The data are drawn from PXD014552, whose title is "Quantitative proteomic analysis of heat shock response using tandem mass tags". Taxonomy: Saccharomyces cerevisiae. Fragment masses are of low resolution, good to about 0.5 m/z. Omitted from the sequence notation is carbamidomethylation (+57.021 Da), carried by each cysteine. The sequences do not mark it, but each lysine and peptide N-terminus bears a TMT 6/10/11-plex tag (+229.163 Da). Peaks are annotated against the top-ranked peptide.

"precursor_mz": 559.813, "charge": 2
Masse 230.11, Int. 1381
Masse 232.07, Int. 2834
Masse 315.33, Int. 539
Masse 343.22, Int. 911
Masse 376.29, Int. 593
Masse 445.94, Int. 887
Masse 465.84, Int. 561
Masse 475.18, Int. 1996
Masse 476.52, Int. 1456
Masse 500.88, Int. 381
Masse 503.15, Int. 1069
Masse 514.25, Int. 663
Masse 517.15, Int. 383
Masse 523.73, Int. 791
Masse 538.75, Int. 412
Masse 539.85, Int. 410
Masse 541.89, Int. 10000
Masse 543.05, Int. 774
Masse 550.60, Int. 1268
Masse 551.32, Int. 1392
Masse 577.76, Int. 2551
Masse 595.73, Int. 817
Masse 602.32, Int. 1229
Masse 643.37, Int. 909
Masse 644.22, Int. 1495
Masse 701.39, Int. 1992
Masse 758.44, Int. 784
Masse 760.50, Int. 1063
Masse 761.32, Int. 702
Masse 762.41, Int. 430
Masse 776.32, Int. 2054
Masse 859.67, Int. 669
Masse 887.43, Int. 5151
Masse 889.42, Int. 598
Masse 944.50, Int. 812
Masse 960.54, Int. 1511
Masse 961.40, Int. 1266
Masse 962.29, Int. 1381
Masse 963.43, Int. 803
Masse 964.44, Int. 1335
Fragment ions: 232.07: y2, 517.15: y5, 776.32: y7, 343.22: b1, 503.15: b2, 602.32: b3, 701.39: b4, 758.44: b5, 887.43: b6, 944.50: b7, 315.33: a1, 475.18: a2, 550.60: p-H2O^2
Best candidate: LCVVGEGR
Match probability: 99%
Lower-ranked matches: none in contention
Mods: only the fixed ones
Formula: C44[13C]4H84N13[15N]O14S
Share of listed intensity explained: 37%
Backbone bonds with an ion: 7 of 7
Source protein: Actin-interacting protein 1 (AIP1, P46680)
Protein positions: 131-138
Neutral mass: 1117.611 Da
Residues the ladder does not order: none